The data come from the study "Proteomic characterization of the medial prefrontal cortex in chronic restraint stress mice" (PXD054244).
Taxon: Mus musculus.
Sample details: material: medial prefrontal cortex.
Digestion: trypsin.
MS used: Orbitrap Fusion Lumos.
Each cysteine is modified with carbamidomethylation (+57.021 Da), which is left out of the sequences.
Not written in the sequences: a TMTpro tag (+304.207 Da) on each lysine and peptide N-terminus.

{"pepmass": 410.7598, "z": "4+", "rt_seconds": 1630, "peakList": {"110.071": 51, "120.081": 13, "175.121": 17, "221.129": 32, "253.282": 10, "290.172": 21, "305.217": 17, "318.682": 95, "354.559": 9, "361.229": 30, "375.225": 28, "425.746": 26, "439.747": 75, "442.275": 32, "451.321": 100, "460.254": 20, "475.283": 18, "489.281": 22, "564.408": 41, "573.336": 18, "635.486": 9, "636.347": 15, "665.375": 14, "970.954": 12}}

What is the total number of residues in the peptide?
9 residues long.

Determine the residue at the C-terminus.
Residue: lysine (K).

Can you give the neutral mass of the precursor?
That works out to 1639.010 Da: (m/z − 1.00728) × 4.

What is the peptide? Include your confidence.
HHGLEVVIK, 99%

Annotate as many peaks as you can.
y1+ at 451.321 | b3++ at 318.682 | b5++ at 439.747 | imm H at 110.071 | y2+ at 564.408 | b1+ at 442.275 | b4++ at 375.225 | b6++ at 489.281 | b2++ at 290.172 | tag ion at 305.217